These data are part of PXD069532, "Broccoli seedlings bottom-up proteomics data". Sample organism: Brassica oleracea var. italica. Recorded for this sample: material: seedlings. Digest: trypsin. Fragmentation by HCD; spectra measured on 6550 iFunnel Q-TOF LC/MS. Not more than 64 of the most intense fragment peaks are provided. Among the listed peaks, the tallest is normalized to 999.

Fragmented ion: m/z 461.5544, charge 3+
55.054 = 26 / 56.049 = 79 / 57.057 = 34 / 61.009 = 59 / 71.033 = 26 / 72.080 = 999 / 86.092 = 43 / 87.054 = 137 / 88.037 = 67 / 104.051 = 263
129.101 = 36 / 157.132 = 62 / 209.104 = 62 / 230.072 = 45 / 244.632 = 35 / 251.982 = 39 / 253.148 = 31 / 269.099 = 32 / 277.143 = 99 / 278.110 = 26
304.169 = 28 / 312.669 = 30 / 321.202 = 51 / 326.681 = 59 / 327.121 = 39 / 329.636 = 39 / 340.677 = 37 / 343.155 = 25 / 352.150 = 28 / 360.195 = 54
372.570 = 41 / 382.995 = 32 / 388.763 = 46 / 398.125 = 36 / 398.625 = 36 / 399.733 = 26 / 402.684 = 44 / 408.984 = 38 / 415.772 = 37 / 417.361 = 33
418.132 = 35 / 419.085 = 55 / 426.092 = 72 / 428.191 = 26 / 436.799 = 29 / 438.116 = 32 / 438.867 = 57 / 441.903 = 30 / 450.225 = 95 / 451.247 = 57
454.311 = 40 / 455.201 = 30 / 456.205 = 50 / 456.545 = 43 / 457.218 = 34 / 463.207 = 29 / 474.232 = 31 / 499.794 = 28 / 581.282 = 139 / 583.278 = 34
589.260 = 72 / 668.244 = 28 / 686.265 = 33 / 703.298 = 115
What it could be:
#1 AHIQMVNDNGQR (90%)
Mods: none; Calculated mass: 1381.6521 Da; Bonds covered: 6 of 11; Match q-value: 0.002; Taxon: Brassica oleracea; Observed mass: 1381.641 Da; Stretches of unproven order: A1-H2, I3-M5, G10-R12
Labelled peaks: y3 at 360.195, y4 at 474.232, y5 at 589.260, y6 at 703.298, y6²⁺ at 352.150, b2 at 209.104, b5 at 581.282, b6²⁺ at 340.677, y4-NH3 at 457.218, y6-NH3 at 686.265, y6-H2O²⁺ at 343.155, b3-H2O at 304.169, immonium V at 72.080, immonium L/I at 86.092, immonium N at 87.054, immonium M at 104.051